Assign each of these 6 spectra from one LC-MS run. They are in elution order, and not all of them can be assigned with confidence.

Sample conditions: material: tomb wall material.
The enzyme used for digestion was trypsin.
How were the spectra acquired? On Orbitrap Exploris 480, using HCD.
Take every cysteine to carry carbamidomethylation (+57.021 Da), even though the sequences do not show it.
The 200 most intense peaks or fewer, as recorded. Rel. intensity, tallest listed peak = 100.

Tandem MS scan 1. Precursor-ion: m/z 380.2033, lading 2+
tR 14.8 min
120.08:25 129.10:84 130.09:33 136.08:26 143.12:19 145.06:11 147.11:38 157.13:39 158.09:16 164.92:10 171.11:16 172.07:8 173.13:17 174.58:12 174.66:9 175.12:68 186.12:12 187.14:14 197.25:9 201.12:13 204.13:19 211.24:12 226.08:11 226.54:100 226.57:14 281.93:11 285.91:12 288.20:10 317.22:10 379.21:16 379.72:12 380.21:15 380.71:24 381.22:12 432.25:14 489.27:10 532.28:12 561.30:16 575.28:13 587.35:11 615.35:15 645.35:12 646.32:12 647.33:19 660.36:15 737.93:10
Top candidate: unknown

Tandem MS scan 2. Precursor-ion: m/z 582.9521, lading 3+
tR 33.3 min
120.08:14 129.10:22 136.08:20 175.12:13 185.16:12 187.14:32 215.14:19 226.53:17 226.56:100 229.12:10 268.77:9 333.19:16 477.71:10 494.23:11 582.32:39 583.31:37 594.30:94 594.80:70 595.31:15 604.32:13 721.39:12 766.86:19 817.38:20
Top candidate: ITTEDPANGFRPDTGR (90%)
Identified fragments: [(175.12, "y1"), (333.19, "y3"), (594.30, "y11++"), (766.86, "y14++"), (817.38, "y15++"), (215.14, "b2"), (187.14, "a2"), (120.08, "imm F"), (594.80, "y11++ isotope")]

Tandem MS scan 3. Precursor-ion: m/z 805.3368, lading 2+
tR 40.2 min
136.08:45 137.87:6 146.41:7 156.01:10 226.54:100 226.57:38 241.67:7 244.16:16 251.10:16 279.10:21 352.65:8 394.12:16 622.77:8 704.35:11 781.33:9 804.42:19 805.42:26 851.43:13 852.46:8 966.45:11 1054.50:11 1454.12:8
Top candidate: YDDYSDFGSTTNPK (90%)
Identified fragments: [(244.16, "y2"), (704.35, "y7"), (851.43, "y8"), (966.45, "y9"), (279.10, "b2"), (394.12, "b3"), (251.10, "a2"), (136.08, "imm Y")]

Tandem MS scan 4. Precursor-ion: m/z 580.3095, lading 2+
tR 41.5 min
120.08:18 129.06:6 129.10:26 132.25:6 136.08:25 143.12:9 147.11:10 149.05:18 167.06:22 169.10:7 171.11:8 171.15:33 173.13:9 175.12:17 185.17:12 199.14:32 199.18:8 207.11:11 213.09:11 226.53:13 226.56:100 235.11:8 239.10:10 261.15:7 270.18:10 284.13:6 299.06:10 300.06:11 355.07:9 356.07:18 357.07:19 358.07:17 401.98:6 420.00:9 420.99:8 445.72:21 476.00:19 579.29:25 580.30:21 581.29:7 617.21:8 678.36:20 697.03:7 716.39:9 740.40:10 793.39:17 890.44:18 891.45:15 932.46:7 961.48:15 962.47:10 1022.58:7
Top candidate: VVAPDVGGGFGGK (99%)
Identified fragments: [(147.11, "y1"), (261.15, "y3"), (678.36, "y8"), (793.39, "y9"), (890.44, "y10"), (445.72, "y10++"), (961.48, "y11"), (199.14, "b2"), (270.18, "b3"), (129.10, "y1-H2O"), (171.15, "a2"), (284.13, "int. APD"), (120.08, "imm F"), (891.45, "y10 isotope"), (962.47, "y11 isotope")]

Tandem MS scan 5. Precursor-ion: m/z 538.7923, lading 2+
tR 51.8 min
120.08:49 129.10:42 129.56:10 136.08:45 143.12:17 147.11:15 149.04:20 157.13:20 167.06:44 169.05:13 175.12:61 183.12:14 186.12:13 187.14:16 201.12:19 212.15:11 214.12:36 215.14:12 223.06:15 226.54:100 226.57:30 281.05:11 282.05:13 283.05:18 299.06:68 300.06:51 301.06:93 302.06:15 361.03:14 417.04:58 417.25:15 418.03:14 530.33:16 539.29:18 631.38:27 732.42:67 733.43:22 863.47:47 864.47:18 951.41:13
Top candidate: GGVMTTLIER (98%)
Identified fragments: [(175.12, "y1"), (417.25, "y3"), (530.33, "y4"), (631.38, "y5"), (732.42, "y6"), (863.47, "y7"), (214.12, "b3"), (186.12, "a3"), (733.43, "y6 isotope"), (864.47, "y7 isotope")]

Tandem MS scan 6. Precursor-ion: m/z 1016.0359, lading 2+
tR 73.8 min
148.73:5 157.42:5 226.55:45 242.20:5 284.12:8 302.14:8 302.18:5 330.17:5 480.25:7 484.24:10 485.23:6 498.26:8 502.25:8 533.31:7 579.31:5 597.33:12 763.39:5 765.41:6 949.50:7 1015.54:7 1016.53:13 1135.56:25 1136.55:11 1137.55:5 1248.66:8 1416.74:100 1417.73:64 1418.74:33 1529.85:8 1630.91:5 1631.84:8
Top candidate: ATEVTLPALGESVTEGTVTR (90%)
Identified fragments: [(533.31, "y5"), (763.39, "y7"), (949.50, "y9"), (1135.56, "y11"), (1248.66, "y12"), (1416.74, "y14"), (1529.85, "y15"), (765.41, "y15++"), (302.14, "b3"), (502.25, "b5"), (284.12, "b3-H2O"), (484.24, "b5-H2O"), (597.33, "b6-H2O"), (330.17, "int. TEV"), (1417.73, "y14 isotope"), (1418.74, "y14 2nd isotope")]